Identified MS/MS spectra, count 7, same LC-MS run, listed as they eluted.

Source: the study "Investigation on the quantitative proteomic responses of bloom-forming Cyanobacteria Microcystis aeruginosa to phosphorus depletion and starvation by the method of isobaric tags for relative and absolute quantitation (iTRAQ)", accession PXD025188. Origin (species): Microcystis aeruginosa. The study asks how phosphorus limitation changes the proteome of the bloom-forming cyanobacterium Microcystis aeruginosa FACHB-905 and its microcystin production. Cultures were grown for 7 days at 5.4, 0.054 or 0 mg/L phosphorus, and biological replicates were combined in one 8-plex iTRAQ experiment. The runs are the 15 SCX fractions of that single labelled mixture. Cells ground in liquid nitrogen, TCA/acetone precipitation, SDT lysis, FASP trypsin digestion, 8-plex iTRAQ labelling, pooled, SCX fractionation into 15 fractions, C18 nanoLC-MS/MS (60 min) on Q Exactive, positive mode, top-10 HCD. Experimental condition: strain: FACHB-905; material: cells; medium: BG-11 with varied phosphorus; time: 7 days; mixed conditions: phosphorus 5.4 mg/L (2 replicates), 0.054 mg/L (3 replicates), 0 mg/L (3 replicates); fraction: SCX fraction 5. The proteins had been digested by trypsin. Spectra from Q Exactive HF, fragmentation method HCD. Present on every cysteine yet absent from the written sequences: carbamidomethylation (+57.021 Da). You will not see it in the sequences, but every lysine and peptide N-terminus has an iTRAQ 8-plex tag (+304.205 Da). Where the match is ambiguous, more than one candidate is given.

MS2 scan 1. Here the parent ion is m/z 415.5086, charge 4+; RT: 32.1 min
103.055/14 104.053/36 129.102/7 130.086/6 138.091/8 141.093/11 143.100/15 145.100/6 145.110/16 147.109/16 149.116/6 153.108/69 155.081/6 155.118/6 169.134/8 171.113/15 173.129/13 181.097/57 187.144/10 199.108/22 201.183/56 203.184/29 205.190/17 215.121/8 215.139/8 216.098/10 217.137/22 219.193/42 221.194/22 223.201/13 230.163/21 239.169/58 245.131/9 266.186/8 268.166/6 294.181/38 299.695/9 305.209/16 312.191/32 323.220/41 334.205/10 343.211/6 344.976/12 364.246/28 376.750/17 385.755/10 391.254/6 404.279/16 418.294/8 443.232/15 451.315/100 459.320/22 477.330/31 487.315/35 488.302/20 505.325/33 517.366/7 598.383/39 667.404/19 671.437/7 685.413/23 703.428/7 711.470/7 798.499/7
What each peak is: 451.315 = y(1), 598.383 = y(2), 299.695 = y(2)++, 711.470 = y(3), 505.325 = b(2), 703.428 = b(4), 487.315 = b(2)-H2O, 685.413 = b(4)-H2O, 798.499 = b(5)-H2O, 364.246 = a(1), 477.330 = a(2), 294.181 = internal IPT-H2O, 312.191 = internal IPT, 443.232 = internal PTLM, 104.053 = Imm-M, 305.209 = cleaved tag
Top candidate: SIPTLMIFK selected as M+1
Estimated probability: 0.98
Competing matches: none found

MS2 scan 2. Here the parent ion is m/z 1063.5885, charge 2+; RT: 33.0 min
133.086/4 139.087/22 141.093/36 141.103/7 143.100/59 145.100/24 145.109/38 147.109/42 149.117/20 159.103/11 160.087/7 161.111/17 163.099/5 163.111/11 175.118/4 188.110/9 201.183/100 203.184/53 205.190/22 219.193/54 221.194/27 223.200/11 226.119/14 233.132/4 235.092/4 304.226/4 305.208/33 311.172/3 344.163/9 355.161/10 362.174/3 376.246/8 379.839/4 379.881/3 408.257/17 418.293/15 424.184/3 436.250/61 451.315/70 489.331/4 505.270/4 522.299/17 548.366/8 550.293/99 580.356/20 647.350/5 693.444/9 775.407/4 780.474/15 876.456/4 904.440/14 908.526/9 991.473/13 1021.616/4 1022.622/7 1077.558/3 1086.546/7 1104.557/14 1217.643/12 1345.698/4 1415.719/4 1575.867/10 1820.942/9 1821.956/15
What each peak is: 451.315 = y(1), 580.356 = y(2), 693.444 = y(3), 780.474 = y(4), 908.526 = y(5), 1021.616 = y(6), 1575.867 = y(11), 436.250 = b(1), 550.293 = b(2), 647.350 = b(3), 775.407 = b(4), 904.440 = b(5), 991.473 = b(6), 1104.557 = b(7), 1217.643 = b(8), 1345.698 = b(9), 1086.546 = b(7)-H2O, 1415.719 = b(10)-NH3, 408.257 = a(1), 522.299 = a(2), 355.161 = internal PQE, 305.208 = cleaved tag, 1022.622 = y(6) isotope
Top candidate: MNPQESLLQSIEK selected as M+1
Estimated probability: 0.99
Competing matches: none found

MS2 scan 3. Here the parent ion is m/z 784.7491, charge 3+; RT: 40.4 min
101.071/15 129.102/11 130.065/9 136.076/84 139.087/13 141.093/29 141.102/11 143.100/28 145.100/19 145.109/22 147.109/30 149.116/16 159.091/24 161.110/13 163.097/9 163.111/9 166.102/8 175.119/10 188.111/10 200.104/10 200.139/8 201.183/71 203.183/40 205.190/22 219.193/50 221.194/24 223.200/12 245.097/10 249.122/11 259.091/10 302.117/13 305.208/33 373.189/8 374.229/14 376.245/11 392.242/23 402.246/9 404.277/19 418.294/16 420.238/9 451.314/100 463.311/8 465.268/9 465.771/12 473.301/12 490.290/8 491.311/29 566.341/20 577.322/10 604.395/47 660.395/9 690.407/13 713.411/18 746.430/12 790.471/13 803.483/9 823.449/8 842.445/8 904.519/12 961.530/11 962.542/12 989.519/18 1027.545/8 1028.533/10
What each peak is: 451.314 = y(1), 566.341 = y(2), 713.411 = y(3), 842.445 = y(4), 989.519 = y(5), 392.242 = b(1), 491.311 = b(2), 604.395 = b(3), 790.471 = b(4), 904.519 = b(5), 961.530 = b(6), 473.301 = b(2)-H2O, 463.311 = a(2), 302.117 = internal GPM(ox), 159.091 = Imm-W, 305.208 = cleaved tag
Top candidate: SVLWNGPM(ox)GVFEFDK selected as M+2
Estimated probability: 0.99
Competing matches: none found

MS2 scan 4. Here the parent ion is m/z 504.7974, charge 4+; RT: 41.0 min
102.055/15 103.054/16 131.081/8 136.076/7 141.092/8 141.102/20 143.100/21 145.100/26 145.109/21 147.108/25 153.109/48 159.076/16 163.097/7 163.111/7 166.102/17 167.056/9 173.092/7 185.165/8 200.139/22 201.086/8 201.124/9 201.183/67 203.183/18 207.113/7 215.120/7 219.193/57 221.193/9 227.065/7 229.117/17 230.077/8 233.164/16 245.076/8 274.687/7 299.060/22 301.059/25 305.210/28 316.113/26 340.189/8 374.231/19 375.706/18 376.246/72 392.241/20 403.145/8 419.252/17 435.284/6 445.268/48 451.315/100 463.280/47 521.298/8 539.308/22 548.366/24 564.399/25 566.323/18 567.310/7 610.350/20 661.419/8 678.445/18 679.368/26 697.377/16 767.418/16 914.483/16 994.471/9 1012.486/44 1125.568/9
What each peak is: 451.315 = y(1), 564.399 = y(2), 678.445 = y(3), 376.246 = b(1), 463.280 = b(2), 610.350 = b(3), 697.377 = b(4), 1012.486 = b(7), 1125.568 = b(8), 661.419 = y(3)-NH3, 445.268 = b(2)-H2O, 679.368 = b(4)-H2O, 994.471 = b(7)-H2O, 435.284 = a(2), 316.113 = internal AED, 403.145 = internal SAED, 102.055 = Imm-E, 305.210 = cleaved tag
Top candidate: ASFSAEDLLVNLK selected as M+1
Estimated probability: 0.99
Competing matches: none found

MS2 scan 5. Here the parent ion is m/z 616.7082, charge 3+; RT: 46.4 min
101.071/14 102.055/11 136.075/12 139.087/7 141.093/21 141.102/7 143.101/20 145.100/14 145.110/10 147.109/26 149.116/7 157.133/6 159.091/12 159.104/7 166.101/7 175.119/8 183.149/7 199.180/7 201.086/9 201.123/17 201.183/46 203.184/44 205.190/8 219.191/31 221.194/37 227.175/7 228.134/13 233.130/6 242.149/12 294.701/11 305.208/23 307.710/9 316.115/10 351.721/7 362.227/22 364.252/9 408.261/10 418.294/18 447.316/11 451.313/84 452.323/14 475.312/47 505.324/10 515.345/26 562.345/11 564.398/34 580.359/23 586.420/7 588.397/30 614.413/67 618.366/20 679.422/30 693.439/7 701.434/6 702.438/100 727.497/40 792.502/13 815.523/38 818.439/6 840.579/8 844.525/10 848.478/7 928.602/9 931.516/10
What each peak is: 451.313 = y(1), 580.359 = y(2), 693.439 = y(3), 515.345 = b(2), 614.413 = b(3), 727.497 = b(4), 840.579 = b(5), 562.345 = y(2)-H2O, 586.420 = a(3), 102.055 = Imm-E, 305.208 = cleaved tag
Top candidate: PLVIIAEDIEK
Estimated probability: 0.90
Competing matches: none found

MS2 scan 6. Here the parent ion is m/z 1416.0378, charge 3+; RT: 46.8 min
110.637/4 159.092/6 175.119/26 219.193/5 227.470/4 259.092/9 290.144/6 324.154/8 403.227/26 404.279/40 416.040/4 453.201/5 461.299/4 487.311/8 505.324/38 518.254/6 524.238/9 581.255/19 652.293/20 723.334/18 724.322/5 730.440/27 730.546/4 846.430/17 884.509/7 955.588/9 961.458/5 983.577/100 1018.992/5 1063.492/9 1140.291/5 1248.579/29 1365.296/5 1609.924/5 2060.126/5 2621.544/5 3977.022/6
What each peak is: 175.119 = y(1), 290.144 = y(2), 403.227 = y(3), 518.254 = y(4), 846.430 = y(7), 961.458 = y(8), 1248.579 = y(10), 404.279 = b(1), 505.324 = b(2), 730.440 = b(4), 884.509 = b(6), 983.577 = b(7), 487.311 = b(2)-H2O, 955.588 = a(7), 259.092 = internal EE, 324.154 = internal PPE, 581.255 = internal PPEEAG, 159.092 = Imm-W
Top candidate: VTPQPGVPPEEAGAAVAAESSTGTWTTVWTDNLTDLDR selected as M+2
Estimated probability: 0.90
Competing matches: none found

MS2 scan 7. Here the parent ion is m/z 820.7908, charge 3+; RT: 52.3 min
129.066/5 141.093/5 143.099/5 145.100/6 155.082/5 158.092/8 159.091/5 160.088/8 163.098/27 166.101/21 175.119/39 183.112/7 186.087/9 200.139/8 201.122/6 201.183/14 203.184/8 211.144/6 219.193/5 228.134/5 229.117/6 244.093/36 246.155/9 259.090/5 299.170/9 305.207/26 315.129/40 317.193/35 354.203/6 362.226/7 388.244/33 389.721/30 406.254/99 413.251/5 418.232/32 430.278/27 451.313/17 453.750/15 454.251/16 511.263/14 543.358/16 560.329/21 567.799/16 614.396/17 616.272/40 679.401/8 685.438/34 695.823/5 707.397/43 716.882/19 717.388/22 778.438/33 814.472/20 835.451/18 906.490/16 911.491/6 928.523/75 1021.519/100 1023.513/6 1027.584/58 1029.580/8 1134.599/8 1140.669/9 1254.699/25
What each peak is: 175.119 = y(1), 246.155 = y(2), 317.193 = y(3), 430.278 = y(4), 543.358 = y(5), 614.396 = y(6), 685.438 = y(7), 814.472 = y(8), 928.523 = y(9), 1027.584 = y(10), 1140.669 = y(11), 1254.699 = y(12), 406.254 = b(1), 560.329 = b(3), 707.397 = b(4), 778.438 = b(5), 835.451 = b(6), 906.490 = b(7), 1021.519 = b(8), 1134.599 = b(9), 158.092 = y(1)-NH3, 413.251 = y(4)-NH3, 911.491 = y(9)-NH3, 679.401 = a(4), 129.066 = internal AG, 155.082 = internal PG, 186.087 = internal AN, 200.139 = internal NL-CO, 201.122 = internal DL-CO, 228.134 = internal NL, 229.117 = internal DL, 244.093 = internal NE, 299.170 = internal LAN, 315.129 = internal NEA
Top candidate: TPGFAGADLANLVNEAALLAAR selected as M+1
Estimated probability: 0.99
Competing matches: none found